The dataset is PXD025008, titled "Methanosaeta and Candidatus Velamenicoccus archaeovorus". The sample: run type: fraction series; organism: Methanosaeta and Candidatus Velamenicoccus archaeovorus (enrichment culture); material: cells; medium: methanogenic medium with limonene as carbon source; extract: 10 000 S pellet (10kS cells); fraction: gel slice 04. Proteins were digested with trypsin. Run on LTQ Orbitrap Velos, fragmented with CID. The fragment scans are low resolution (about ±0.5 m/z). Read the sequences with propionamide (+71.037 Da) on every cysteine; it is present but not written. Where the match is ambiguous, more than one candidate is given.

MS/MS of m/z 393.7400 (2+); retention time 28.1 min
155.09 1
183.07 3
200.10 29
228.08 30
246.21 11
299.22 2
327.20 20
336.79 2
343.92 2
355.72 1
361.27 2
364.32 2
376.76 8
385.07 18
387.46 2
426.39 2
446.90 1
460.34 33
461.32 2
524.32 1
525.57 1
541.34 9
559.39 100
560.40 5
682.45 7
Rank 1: NLVVDVK, high, 99%
Chemical formula: C35H63N9O11; Mass error: +0.9 ppm; Share of listed intensity explained: 90%; Backbone bonds with an ion: 5 of 6; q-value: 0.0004
Fragment annotation:
246.21 y2
361.27 y3
460.34 y4
559.39 y5
336.79 y6²⁺
228.08 b2
327.20 b3
541.34 b5
200.10 a2
299.22 a3
385.07 p-H2O²⁺
461.32 y4+i
560.40 y5+i